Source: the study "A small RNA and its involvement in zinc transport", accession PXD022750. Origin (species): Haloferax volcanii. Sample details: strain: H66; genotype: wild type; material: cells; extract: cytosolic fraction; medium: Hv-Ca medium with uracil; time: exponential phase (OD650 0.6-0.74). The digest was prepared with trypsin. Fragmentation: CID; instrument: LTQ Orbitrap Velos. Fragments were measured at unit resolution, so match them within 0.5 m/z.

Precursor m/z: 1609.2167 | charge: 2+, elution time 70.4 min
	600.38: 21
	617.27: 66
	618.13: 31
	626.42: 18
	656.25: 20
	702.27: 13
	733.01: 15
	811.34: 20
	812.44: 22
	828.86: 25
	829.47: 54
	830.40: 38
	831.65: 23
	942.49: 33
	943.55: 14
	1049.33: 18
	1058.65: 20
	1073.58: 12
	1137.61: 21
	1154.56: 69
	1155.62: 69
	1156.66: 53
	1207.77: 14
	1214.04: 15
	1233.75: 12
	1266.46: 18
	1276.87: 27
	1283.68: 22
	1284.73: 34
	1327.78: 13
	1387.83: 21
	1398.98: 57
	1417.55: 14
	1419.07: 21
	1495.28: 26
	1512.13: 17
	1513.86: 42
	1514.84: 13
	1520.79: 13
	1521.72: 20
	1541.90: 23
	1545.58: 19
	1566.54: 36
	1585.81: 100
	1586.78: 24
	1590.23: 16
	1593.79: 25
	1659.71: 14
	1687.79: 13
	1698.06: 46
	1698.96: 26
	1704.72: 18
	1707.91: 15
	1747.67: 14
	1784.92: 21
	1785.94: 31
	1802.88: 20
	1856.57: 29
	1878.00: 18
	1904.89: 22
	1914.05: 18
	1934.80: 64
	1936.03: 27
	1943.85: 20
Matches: no confident match
Observed mass: 3216.419 Da